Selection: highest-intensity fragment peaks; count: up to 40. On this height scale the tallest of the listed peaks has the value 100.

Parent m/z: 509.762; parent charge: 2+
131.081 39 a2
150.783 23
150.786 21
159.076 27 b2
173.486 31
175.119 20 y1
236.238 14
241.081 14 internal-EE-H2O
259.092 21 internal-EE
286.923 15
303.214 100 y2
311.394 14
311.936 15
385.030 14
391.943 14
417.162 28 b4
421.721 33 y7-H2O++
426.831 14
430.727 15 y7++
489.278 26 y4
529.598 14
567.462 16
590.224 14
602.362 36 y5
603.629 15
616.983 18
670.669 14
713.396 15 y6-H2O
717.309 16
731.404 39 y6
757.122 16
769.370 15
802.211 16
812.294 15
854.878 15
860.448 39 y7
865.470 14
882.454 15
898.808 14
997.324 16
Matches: {"SAEEIADKR": "99%"}
Modifications: none
Formula: C41H71N13O17
Matched intensity: 52%
Bonds covered: 6 of 8
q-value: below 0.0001
Source protein: N-carbamyl-L-amino acid amidohydrolase (CHLRE_06g276700v5, A0A2K3DNP5)
Observed mass: 1017.509 Da
Order taken from the database: S1-A2, A6-D7

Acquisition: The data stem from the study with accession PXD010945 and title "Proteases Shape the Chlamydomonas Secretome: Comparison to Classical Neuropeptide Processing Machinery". Organism: Chlamydomonas reinhardtii. The enzyme used for digestion was trypsin. Note that the instrument was Orbitrap Fusion.